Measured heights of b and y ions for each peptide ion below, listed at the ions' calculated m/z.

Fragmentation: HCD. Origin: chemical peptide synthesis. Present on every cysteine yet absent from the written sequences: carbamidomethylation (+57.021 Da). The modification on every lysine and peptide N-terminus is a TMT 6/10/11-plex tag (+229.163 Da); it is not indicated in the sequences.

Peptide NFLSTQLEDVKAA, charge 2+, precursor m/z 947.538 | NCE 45
BEGIN PEAKS
• 344.213: 100 = b1
• 491.282: 68 = b2
• 518.350: 20 = y3
• 604.366: 35 = b3
• 617.418: 19 = y4
• 691.398: 24 = b4
• 732.445: 3 = y5
• 792.445: 10 = b5
• 861.488: 3 = y6
• 920.504: 9 = b6
• 974.572: 2 = y7
• 1162.631: 3 = b8
• 1277.657: 5 = b9
END PEAKS

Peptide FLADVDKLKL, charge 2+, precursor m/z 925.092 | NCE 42
BEGIN PEAKS
• 377.239: 100 = b1
• 489.360: 38 = y2
• 490.323: 48 = b2
• 561.360: 29 = b3
• 587.402: 11 = y6^2+
• 602.444: 13 = y3
• 676.387: 79 = b4
• 775.455: 10 = b5
• 890.482: 47 = b6
• 959.702: 40 = y4
• 1074.729: 9 = y5
• 1173.797: 20 = y6
• 1247.740: 14 = b7
• 1288.824: 10 = y7
• 1472.945: 7 = y9
END PEAKS

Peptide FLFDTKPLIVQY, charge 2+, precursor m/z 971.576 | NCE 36
BEGIN PEAKS
• 182.081: 2 = y1
• 310.140: 3 = y2
• 377.239: 32 = b1
• 409.208: 1 = y3
• 490.323: 23 = b2
• 605.865: 47 = b6^2+
• 637.391: 12 = b3
• 654.392: 18 = b7^2+
• 710.934: 100 = b8^2+
• 732.429: 5 = y6
• 752.418: 58 = b4
• 767.476: 73 = b9^2+
• 817.010: 36 = b10^2+
• 853.466: 11 = b5
• 881.039: 15 = b11^2+
• 1089.687: 3 = y7
• 1190.735: 6 = y8
• 1210.724: 9 = b6
• 1305.762: 3 = y9
• 1307.776: 2 = b7
• 1420.860: 5 = b8
• 1452.830: 4 = y10
• 1533.944: 3 = b9
• 1565.914: 2 = y11
• 1633.013: 2 = b10
END PEAKS